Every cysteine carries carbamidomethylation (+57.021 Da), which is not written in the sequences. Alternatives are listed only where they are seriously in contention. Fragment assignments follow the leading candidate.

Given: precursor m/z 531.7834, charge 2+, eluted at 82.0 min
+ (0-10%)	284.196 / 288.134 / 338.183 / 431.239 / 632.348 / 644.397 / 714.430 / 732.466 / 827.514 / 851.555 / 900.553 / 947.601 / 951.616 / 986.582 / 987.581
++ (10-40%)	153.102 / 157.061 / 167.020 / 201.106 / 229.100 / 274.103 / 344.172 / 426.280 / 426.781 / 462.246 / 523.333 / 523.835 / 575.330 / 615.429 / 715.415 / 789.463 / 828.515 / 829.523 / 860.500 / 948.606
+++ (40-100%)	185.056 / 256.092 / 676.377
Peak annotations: b2-H2O = 185.06 | b3-H2O = 256.09 | b3 = 274.10 | int TW = 288.13 | y2-NH3 = 344.17 | y3 = 462.25 | y4 = 575.33 | y5 = 676.38 | y6 = 789.46 | y7 = 860.50
Proposed peptides:
1. DSAITLTWR 99%
Chemical formula: C47H75N13O15
Error: +1.6 ppm
Intensity explained: 51%
Neutral mass: 1061.552 Da

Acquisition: Source species: Salmo salar. Recorded for this sample: material: blood plasma. Digestion enzyme: trypsin. Acquired on Q Exactive.